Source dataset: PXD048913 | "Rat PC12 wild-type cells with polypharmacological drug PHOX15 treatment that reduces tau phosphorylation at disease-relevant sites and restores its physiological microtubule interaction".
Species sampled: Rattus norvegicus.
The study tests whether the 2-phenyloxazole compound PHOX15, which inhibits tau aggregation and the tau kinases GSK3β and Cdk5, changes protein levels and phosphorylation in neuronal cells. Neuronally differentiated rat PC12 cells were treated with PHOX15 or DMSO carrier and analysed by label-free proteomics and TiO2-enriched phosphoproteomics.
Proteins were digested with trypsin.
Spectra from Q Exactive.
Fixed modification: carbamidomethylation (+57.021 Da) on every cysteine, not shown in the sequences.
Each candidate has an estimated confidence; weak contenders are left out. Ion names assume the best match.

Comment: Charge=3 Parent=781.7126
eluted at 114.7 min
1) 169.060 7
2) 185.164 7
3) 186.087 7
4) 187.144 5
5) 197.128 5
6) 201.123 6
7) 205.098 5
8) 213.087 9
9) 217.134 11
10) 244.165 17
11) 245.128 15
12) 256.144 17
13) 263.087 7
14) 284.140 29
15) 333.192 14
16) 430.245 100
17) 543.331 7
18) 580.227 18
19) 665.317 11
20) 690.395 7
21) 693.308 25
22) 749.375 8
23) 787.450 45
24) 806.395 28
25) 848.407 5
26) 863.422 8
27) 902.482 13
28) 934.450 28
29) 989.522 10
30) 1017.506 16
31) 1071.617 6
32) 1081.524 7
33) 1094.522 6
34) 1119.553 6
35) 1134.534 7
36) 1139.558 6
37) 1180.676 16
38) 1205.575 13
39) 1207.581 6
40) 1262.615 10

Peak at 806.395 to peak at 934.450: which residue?
Spacing 128.055 -> glutamine (Q), residue mass 128.059.

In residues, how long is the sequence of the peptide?
It contains 20 residues.

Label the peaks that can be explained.
333.192 = y2, 430.245 = y3, 543.331 = y4, 690.395 = y5, 787.450 = y6, 902.482 = y7, 1017.506 = y8, 1205.575 = y10, 1262.615 = y11, 186.087 = b2, 580.227 = b5, 693.308 = b6, 806.395 = b7, 934.450 = b8, 1081.524 = b9, 169.060 = b2-NH3, 1207.581 = b11-H2O, 665.317 = a6, 205.098 = internal-FG, 213.087 = internal-DP, 217.134 = internal-PF-CO, 245.128 = internal-PF, 256.144 = internal-PW-CO, 284.140 = internal-PW

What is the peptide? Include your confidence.
1. ANCPHIIQFGSTDDPFLPWK (confident)

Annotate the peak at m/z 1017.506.
The ion observed at m/z 1017.506 is y8. It represents the last 8 residues (DDPFLPWK), charge 1+.

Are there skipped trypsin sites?
No, none.